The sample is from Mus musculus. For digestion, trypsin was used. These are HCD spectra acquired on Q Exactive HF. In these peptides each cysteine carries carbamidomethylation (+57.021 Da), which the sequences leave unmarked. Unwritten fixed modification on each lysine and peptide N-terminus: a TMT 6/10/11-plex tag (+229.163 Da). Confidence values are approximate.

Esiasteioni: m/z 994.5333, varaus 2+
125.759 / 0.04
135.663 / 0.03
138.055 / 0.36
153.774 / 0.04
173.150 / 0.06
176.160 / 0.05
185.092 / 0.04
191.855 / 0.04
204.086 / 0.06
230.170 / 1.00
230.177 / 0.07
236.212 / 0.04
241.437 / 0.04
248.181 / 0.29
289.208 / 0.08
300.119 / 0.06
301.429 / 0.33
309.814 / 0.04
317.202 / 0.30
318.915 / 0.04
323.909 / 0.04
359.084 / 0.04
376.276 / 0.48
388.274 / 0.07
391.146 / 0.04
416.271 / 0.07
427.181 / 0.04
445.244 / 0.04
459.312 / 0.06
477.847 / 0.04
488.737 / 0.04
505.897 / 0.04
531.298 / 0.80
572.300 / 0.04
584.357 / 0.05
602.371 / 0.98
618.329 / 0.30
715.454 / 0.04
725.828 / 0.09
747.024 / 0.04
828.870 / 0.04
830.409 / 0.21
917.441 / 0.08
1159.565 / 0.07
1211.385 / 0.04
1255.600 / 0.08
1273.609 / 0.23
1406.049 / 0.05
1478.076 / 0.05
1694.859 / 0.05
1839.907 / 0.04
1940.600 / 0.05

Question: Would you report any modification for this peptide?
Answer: No modifications to list.

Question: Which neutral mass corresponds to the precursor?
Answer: In daltons, 1987.052, from (m/z − 1.00728) × 2.

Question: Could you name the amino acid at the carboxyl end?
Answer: The residue is lysine (K).

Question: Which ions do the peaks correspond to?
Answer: 376.276 [y1+], 602.371 [y3+], 715.454 [y4+], 317.202 [b1+], 416.271 [b2+], 531.298 [b3+], 618.329 [b4+], 830.409 [b6+], 917.441 [b7+], 1159.565 [b9+], 1273.609 [b10+], 584.357 [y3-H2O+], 1255.600 [b10-H2O+], 289.208 [a1+], 388.274 [a2+], 185.092 [int. SP], 300.119 [int. DSP], 230.170 [cleaved tag]

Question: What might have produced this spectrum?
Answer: SVDSPDSLENIPEK
Match probability: 99%

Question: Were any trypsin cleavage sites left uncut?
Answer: Zero.

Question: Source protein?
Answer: Rho-related GTP-binding protein RhoB (Rhob, P62746), residues 85 to 98.

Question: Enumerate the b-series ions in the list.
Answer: b1, b2, b3, b4, b6, b7, b9 and b10.

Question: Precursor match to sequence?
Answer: The calculated m/z equals 994.5330; accordingly, the error equals +0.3 ppm.